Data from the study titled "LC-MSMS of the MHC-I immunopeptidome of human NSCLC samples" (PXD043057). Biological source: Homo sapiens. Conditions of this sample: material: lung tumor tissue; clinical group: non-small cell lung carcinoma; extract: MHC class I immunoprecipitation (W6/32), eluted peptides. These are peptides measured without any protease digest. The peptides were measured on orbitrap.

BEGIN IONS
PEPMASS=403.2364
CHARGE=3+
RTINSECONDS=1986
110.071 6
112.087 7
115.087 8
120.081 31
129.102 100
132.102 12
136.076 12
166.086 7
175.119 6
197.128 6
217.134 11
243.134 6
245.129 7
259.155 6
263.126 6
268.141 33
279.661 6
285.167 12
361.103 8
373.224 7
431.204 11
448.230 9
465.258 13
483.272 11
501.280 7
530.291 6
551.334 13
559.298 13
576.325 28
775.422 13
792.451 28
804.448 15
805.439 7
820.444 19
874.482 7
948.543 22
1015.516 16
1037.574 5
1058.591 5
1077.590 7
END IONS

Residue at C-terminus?
Residue: leucine or isoleucine (L/I).

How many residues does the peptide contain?
The peptide is 9 residues long.

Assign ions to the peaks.
- b2-NH3, 268.141
- imm F, 120.081
- a6, 792.451
- b4, 576.325
- b7, 948.543
- b6, 820.444
- b4-NH3, 559.298
- imm Y, 136.076
- y1, 132.102
- b2, 285.167
- int(PF-CO), 217.134
- b3-NH3, 431.204
- b3, 448.230
- imm R-NH3, 112.087
- int(PF), 245.129
- int(KPF), 373.224
- int(PFKQ), 501.280
- b8-NH3++, 530.291
- y2-NH3, 243.134
- b4-H2O++, 279.661
- b8-H2O, 1058.591

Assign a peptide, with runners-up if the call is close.
1. QRYKPFKQL, 99%

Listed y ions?
y1.